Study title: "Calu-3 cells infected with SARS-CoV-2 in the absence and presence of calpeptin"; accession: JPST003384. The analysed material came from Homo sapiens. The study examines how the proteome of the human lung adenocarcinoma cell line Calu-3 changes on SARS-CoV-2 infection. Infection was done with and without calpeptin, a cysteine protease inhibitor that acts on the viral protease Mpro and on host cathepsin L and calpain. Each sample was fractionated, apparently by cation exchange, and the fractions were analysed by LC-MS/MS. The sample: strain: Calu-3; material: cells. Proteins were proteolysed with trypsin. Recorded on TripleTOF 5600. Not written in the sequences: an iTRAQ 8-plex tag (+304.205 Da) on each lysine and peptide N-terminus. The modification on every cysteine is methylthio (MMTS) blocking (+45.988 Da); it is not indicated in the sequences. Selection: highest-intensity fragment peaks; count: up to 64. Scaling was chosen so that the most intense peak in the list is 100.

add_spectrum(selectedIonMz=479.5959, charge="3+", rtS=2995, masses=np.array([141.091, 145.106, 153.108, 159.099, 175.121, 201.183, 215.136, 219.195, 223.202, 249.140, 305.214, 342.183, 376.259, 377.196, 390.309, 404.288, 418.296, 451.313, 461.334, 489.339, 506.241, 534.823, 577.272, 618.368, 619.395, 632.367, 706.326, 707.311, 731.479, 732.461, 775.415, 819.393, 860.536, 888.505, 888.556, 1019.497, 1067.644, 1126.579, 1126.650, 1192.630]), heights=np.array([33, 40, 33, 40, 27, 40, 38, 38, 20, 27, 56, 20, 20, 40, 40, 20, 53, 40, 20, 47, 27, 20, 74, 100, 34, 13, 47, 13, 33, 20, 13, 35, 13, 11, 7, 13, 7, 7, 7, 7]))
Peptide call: IAEIEAEMAR
Reliability: near certain, 99%
Runners-up: none in contention
PTMs: only the fixed ones
Molecular formula: C54[13C]7H105N16[15N]O20S
Monoisotopic mass: 1435.7648 Da
Explained intensity: 48%
Backbone bonds with an ion: 8 of 9
Protein match: Developmentally-regulated GTP-binding protein 1 (DRG1, Q9Y295)
Measured neutral mass: 1435.766 Da
Residues whose order the peaks leave open: M8-A9
What each peak is: 175.121 (y1), 305.214 (intact tag), 377.196 (y3), 390.309 (a1), 418.296 (b1), 461.334 (a2), 489.339 (b2), 506.241 (y4), 577.272 (y5), 618.368 (b3), 706.326 (y6), 819.393 (y7), 1019.497 (y9)